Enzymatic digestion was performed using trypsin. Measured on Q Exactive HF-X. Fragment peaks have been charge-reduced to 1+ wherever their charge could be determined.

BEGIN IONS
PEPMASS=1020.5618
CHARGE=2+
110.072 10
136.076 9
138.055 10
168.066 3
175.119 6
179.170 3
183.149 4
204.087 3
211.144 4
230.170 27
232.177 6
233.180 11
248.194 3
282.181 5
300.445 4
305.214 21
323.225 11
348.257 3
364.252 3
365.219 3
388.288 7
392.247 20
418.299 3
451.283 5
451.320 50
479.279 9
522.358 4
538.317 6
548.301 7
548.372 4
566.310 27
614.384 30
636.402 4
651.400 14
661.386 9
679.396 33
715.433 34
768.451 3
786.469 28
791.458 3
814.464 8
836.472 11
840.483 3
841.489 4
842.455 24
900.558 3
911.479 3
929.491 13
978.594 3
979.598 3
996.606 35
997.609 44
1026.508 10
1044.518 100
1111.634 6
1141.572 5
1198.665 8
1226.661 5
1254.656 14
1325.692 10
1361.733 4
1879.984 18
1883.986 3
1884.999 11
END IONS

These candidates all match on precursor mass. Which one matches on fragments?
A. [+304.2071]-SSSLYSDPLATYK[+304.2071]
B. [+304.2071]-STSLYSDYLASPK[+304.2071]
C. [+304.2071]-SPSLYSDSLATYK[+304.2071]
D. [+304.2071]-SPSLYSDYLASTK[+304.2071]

Answer: A, [+304.2071]-SSSLYSDPLATYK[+304.2071]. Matched fragment ions of the b and y series: 18 for A, 3 for B, 8 for C and 2 for D.

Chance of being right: 0.99
Ions assigned: 136.076 imm. Y | 183.149 internal PL-CO | 211.144 internal PL | 282.181 internal PLA | 305.214 tag ion | 364.252 a1 | 392.247 b1 | 451.283 a2 | 451.320 y1 | 479.279 b2 | 538.317 a3 | 548.301 b3-H2O | 566.310 b3 | 614.384 y2 | 651.400 a4 | 661.386 b4-H2O | 679.396 b4 | 715.433 y3 | 768.451 y4-H2O | 786.469 y4 | 814.464 a5 | 842.455 b5 | 911.479 b6-H2O | 929.491 b6 | 978.594 y6-H2O | 979.598 y6-H2O iso1 | 996.606 y6 | 997.609 y6 iso1 | 1026.508 b7-H2O | 1044.518 b7 | 1111.634 y7 | 1141.572 b8 | 1198.665 y8 | 1226.661 a9 | 1254.656 b9 | 1325.692 b10 | 1361.733 y9